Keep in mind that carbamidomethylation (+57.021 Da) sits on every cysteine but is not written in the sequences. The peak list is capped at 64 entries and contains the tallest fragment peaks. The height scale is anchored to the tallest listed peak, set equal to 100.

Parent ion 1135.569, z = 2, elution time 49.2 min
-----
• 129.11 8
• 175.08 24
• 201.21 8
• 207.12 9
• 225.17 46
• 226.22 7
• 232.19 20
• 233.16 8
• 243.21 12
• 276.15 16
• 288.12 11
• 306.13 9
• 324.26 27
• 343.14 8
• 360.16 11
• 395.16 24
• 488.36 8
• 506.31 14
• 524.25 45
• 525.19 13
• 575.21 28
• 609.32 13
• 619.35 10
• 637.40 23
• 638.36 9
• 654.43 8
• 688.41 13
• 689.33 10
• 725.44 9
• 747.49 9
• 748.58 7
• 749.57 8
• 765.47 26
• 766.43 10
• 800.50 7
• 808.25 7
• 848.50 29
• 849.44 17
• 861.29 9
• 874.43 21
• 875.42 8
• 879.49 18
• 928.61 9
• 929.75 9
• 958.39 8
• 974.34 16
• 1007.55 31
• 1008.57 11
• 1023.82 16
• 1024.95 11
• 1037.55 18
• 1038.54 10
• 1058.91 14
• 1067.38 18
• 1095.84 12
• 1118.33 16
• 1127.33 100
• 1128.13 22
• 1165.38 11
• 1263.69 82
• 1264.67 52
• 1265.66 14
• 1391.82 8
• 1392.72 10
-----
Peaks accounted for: {"1263.69": "y10", "1264.67": "y10 M+1", "225.17": "b2", "524.25": "b5", "1007.55": "b9", "848.50": "b14++", "575.21": "y5", "324.26": "b3", "765.47": "b7", "395.16": "b4", "175.08": "y1", "637.40": "b6", "874.43": "y7", "232.19": "y2", "1067.38": "y18++", "879.49": "b8", "1037.55": "y8", "1023.82": "y17++", "506.31": "b5-H2O", "609.32": "a6", "525.19": "b5 M+1", "688.41": "y6", "1008.57": "b9 M+1", "360.16": "y3", "766.43": "b7 M+1", "619.35": "b6-H2O", "1038.54": "y8 M+1", "638.36": "b6 M+1", "207.12": "b2-H2O", "747.49": "b7-H2O", "306.13": "b3-H2O", "1391.82": "y11", "343.14": "y3-NH3", "875.42": "y7 M+1", "488.36": "y4"}
Suggested sequence: HSVAELQNKPEYWLSQQGR
Estimated confidence: 99%
Explained intensity: 64% | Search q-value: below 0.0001 | Order not shown by the fragments: P10-E11

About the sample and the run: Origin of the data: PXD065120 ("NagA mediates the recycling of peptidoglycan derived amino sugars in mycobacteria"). This sample is of Mycolicibacterium smegmatis origin. The peptides result from digestion with trypsin. For these measurements the instrument was Orbitrap Fusion. Fragment masses are of low resolution, good to about 0.5 m/z.